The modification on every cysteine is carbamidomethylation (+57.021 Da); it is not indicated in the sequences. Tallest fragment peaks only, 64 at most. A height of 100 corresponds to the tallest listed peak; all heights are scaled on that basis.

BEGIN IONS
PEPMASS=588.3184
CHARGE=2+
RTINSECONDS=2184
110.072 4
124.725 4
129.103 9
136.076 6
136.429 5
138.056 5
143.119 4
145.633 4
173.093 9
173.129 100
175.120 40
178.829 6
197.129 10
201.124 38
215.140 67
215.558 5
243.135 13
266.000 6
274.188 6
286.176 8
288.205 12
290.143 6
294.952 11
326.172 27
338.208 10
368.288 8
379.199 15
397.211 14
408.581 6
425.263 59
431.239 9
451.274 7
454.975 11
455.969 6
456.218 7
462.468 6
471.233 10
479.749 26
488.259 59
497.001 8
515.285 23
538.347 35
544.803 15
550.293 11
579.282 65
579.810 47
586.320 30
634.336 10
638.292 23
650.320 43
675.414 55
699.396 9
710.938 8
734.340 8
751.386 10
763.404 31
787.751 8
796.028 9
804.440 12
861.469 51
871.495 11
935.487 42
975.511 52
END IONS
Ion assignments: y1 175.120 | y2 288.205 | y3 425.263 | y4 538.347 | y5 675.414 | y5(2+) 338.208 | y6 804.440 | y7 861.469 | y7(2+) 431.239 | y8 975.511 | y8(2+) 488.259 | y9(2+) 544.803 | b2 201.124 | b6 638.292 | b7 751.386 | y8-NH3(2+) 479.749 | b7-NH3 734.340 | a2 173.129 | p-NH3(2+) 579.810 | immonium H 110.072
Interpretation: SLNGEHLHIR
Confidence in the match: secure, 99%
Runners-up: none
Modifications: none
Matched intensity: 52%
Bond coverage: 9 of 9
Organism: Homo sapiens
Measured neutral mass: 1174.622 Da
Order not shown by the fragments: none

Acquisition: The origin of the sample is Homo sapiens. Fragmentation was carried out by HCD.